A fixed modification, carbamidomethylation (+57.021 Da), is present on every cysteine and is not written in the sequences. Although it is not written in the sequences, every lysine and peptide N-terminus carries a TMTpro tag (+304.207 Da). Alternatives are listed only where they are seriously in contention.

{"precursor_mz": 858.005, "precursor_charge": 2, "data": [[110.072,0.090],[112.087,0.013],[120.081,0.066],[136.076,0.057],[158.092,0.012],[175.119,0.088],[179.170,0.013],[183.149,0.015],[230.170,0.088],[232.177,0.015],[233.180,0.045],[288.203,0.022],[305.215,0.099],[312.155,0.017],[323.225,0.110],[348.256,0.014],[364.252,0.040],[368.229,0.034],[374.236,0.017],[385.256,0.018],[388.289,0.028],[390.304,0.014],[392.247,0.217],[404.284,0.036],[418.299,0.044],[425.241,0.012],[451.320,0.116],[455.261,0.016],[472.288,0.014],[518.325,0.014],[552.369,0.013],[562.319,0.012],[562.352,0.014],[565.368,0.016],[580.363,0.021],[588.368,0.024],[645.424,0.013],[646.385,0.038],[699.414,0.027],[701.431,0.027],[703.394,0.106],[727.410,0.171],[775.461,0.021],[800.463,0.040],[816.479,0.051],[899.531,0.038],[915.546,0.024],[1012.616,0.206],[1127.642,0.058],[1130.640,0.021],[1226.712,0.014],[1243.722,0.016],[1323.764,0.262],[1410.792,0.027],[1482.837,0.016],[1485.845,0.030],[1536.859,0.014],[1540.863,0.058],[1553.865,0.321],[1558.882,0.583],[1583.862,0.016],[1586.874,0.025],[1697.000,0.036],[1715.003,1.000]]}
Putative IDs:
  SPVDIVTGGISPIR	99%
Chemical formula: C70[13C]7H132N18[15N]2O23 | Share of listed intensity explained: 53% | Neutral mass: 1713.995 Da
Fragment annotation: 1715.003: precursor; 1323.764: y13; 392.247: b1; 1012.616: y10; 703.394: b4; 305.215: whole tag; 175.119: y1; 1127.642: y11; 816.479: b5; 800.463: y8; 364.252: a1; 899.531: y9; 368.229: y3-NH3; 699.414: y7; 915.546: b6; 588.368: b3; 288.203: y2; 1130.640: b9; 385.256: y3; 312.155: internal PVD; 455.261: y4-NH3; 1243.722: b10; 1226.712: y12; 472.288: y4; 112.087: immonium R-NH3; 425.241: internal PVDI; 158.092: y1-NH3

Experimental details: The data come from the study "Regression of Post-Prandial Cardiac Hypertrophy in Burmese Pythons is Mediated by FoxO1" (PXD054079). Sample species: Python bivittatus. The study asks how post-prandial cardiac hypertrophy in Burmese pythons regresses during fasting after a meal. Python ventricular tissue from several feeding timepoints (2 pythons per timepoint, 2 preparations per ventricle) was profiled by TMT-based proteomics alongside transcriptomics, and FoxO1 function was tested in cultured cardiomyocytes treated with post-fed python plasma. Conditions of this sample: material: heart ventricle tissue; mixed: pooled feeding timepoints (TMT multiplex). Enzyme used for proteolysis: trypsin. MS used: Q Exactive HF-X. These are deconvoluted peaks, so an ion of higher charge, the precursor included, can appear at its 1+ m/z.